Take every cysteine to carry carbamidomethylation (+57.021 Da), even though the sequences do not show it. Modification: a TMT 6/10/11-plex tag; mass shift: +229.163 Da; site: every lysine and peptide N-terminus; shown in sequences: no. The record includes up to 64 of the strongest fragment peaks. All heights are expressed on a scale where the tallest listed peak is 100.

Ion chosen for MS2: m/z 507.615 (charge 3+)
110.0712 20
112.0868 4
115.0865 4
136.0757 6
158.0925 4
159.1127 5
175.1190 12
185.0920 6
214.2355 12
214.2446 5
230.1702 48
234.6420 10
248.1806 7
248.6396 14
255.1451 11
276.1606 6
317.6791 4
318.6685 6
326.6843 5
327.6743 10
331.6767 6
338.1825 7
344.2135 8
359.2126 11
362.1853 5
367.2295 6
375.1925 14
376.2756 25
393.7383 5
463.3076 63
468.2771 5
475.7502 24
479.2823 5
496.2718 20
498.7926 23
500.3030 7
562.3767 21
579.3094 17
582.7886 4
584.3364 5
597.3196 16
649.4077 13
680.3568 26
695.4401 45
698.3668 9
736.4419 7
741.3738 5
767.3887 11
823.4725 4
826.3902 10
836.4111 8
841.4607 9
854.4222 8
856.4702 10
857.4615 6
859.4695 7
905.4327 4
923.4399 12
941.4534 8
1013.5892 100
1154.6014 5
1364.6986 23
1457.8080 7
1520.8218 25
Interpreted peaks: 376.28 y1 +K, 463.31 y2 +S, 562.38 y3 +V, 649.41 y4 +S, 736.44 y5 +S, 823.47 y6 +S, 359.21 b1 +E, 496.27 b2 +H, 248.64 b2++, 597.32 b3 +T, 698.37 b4 +T, 579.31 b3-H2O, 680.36 b4-H2O, 767.39 b5-H2O, 854.42 b6-H2O, 941.45 b7-H2O, 468.28 a2, 110.07 imm H, 230.17 intact tag
Call: EHTTSSSVSK [99%]
Mods: only the fixed ones
Calculated mass: 1519.8248 Da
Share of listed intensity explained: 40%
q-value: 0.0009
Source protein: Spliceosome-associated protein CWC15 homolog (CWC15, Q9P013)

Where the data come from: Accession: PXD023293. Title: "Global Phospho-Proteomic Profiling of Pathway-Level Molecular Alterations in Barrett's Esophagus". Origin (species): Homo sapiens. Sample details: material: esophageal biopsy; multiplexed: Barrett's esophagus, paired adjacent normal and non-Barrett's control biopsies. Enzymatic digestion was performed using trypsin. These spectra were measured on Q Exactive HF-X. Fragment m/z values are singly charged equivalents where a charge could be assigned, and as recorded otherwise.